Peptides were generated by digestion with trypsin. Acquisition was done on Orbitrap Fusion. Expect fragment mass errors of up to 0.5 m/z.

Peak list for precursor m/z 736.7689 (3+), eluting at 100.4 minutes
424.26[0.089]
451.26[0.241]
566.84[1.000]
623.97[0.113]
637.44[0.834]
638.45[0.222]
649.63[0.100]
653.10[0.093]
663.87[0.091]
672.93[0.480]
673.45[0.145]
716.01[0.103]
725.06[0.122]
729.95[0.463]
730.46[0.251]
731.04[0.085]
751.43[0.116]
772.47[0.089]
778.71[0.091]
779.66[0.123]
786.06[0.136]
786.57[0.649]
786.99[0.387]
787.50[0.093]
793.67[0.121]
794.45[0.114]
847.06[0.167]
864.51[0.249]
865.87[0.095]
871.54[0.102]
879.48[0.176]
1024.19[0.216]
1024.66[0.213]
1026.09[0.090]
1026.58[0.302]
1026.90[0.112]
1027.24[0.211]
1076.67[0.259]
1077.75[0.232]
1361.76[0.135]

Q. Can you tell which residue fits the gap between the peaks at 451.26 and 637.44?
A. The gap amounts to 186.18; the matching residue is tryptophan (W) at residue mass 186.08.

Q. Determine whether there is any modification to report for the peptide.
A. Yes, this peptide has a TMTpro tag on the N-terminus and a TMTpro tag on K14.

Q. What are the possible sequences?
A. [TMTpro]-GTRLDGLDLVNIWK[TMTpro] (firm)

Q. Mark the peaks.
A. 451.26: y1 +K[TMTpro], 637.44: y2 +W, 864.51: y4 +NI, 1076.67: y6 +LV, 653.10: y8++ +LD, 1361.76: y9 +G, 424.26: b5++, 566.84: b8++ +GLD, 672.93: b10++ +LV, 729.95: b11++ +N, 786.57: b12++ +I, 879.48: b13++ +W, 663.87: b10-H2O++, 638.45: y2 13C

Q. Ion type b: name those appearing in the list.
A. b5, b8, b10, b11, b12 and b13.